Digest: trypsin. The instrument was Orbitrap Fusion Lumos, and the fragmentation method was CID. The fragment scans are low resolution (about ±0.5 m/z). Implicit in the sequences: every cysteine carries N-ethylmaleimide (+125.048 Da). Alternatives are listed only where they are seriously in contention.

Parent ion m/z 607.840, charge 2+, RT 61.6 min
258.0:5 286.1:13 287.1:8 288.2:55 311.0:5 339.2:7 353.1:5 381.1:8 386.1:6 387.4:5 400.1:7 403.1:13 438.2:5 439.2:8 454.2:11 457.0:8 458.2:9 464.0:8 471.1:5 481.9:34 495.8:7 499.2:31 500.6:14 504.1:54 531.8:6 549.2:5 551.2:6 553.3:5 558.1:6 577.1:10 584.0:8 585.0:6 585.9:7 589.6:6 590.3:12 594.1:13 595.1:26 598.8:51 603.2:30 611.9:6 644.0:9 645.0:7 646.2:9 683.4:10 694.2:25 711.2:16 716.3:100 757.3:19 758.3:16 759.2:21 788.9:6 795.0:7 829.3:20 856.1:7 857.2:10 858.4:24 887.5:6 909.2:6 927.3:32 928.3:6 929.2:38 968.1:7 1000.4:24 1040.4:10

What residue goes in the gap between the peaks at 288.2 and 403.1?
The peaks are 114.9 apart, matching aspartate (D) with residue mass 115.0.

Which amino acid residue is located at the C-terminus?
R (arginine).

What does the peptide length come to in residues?
11 residues in total.

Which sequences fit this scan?
VDGNLIVTDLR (99%)

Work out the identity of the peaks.
* 288.2 = y2
* 403.1 = y3
* 471.1 = a5
* 499.2 = b5
* 500.6 = y9^2
* 504.1 = y4
* 594.1 = b6-H2O
* 595.1 = b6-NH3
* 598.8 = p-H2O^2
* 603.2 = y5
* 694.2 = b7-NH3
* 711.2 = b7
* 716.3 = y6
* 829.3 = y7
* 909.2 = b9-H2O
* 927.3 = b9
* 928.3 = b9 iso1
* 1000.4 = y9
* 1040.4 = b10

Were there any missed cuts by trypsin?
No, none.

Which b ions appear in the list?
b5, b7, b9 and b10.

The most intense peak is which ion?
The peak at m/z 716.3 belongs to y6, i.e. the last 6 residues (IVTDLR), charge 1+.

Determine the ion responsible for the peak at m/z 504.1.
m/z 504.1 = y4; the last 4 residues (TDLR), charge 1+.